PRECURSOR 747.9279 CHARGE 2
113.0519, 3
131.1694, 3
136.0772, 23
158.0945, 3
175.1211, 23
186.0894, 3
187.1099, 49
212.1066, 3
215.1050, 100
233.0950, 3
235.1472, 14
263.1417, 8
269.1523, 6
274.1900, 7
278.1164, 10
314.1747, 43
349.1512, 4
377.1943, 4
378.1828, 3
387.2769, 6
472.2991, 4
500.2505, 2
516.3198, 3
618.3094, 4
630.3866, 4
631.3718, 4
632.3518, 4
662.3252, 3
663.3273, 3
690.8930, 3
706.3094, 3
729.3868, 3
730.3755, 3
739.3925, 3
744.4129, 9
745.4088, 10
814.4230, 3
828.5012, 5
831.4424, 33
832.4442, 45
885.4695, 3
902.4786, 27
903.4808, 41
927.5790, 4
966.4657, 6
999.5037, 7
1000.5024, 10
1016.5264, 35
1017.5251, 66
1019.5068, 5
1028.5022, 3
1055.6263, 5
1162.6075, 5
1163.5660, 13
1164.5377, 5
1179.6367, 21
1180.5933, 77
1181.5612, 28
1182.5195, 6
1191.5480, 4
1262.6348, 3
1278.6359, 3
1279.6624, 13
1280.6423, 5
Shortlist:
#1 NPDLQVEVKPSIR	uncertain, 50%
#2 GMLRFM(ox)VKEIVR	outside chance, 5%
Measured neutral mass: 1493.841 Da
Labelled peaks (best match): 158.0945 (y_1-NH3); 175.1211 (y_1); 212.1066 (b_2); 472.2991 (y_4); 690.8930 (y_12²⁺); 739.3925 (precursor-NH3²⁺); 828.5012 (y_7); 927.5790 (y_8); 1055.6263 (y_9)

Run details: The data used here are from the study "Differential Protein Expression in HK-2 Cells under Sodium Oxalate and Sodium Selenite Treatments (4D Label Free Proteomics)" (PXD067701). The biological source of the sample is Homo sapiens. Experimental condition: strain: HK-2; material: cells. enzyme=trypsin. Data were collected with HCD fragmentation on Q Exactive.